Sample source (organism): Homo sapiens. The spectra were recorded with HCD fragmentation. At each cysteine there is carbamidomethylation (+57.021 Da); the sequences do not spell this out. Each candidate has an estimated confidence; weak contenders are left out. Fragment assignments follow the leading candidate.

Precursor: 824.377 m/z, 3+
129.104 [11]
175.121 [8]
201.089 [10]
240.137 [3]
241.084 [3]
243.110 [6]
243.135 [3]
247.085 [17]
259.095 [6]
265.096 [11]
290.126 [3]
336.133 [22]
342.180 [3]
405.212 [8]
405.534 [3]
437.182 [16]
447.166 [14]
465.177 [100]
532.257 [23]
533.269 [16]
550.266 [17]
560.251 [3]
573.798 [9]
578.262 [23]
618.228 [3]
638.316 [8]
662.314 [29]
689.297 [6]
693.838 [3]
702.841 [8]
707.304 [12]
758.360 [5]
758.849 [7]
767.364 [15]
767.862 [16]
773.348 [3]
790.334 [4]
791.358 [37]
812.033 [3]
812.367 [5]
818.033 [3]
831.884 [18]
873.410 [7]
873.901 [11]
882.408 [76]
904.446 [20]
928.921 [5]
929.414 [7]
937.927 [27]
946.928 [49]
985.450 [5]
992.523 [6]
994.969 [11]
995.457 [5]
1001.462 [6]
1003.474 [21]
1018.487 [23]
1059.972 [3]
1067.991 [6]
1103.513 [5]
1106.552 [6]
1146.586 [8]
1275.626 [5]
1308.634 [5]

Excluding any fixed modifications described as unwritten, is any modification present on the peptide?
No reportable modification.

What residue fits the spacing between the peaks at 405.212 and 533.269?
The match is glutamine (Q): gap 128.057, residue mass 128.059.

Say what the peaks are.
175.12 -> y1 | 405.21 -> y3 | 533.27 -> y4 | 662.31 -> y5 | 791.36 -> y6 | 904.45 -> y7 | 1018.49 -> y8 | 1146.59 -> y9 | 573.80 -> y9++ | 1275.63 -> y10 | 638.32 -> y10++ | 702.84 -> y11++ | 767.36 -> y12++ | 831.88 -> y13++ | 882.41 -> y14++ | 946.93 -> y15++ | 1003.47 -> y16++ | 1067.99 -> y17++ | 1103.51 -> y18++ | 773.35 -> y6-H2O | 1001.46 -> y8-NH3 | 693.84 -> y11-H2O++ | 758.36 -> y12-H2O++ | 758.85 -> y12-NH3++ | 873.41 -> y14-H2O++ | 873.90 -> y14-NH3++ | 937.93 -> y15-H2O++ | 994.97 -> y16-NH3++ | 201.09 -> int. AE | 241.08 -> int. EE-H2O | 243.14 -> int. EL | 259.10 -> int. EE | 767.86 -> y12++ iso1

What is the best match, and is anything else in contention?
QHAELETEEEEKNLEEQTER
Match probability: 0.90
Next best: n/a

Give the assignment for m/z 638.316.
That peak, m/z 638.316, is y10++: the last 10 residues (EKNLEEQTER), charge 2+.